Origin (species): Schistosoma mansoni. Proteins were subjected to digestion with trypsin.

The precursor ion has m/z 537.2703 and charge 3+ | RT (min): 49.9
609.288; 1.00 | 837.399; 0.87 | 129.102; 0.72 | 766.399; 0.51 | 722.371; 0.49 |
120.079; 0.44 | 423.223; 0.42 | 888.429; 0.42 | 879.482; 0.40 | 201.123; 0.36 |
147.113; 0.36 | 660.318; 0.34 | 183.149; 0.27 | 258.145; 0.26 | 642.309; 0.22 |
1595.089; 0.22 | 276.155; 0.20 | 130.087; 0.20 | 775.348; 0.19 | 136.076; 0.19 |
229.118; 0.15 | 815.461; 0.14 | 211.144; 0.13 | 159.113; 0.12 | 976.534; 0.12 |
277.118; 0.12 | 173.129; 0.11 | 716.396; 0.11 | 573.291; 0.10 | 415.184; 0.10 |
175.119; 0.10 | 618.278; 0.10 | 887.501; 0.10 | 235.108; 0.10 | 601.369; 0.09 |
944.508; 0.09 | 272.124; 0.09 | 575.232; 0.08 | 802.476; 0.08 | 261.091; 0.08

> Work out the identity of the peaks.
* 147.11 = y1 +K
* 276.16 = y2 +E
* 423.22 = y3 +F
* 609.29 = y5 +AD
* 722.37 = y6 +L
* 837.40 = y7 +D
* 573.29 = b5
* 660.32 = b6 +S
* 888.43 = b8 +LD
* 129.10 = y1-H2O
* 130.09 = y1-NH3
* 258.15 = y2-H2O
* 642.31 = b6-H2O
* 173.13 = internal SL-CO
* 201.12 = internal SL
* 229.12 = internal LD
* 277.12 = internal FE
* 415.18 = internal DLAD
* 120.08 = imm F

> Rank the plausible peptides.
* IKDTDSLDLADFEK, probability 0.99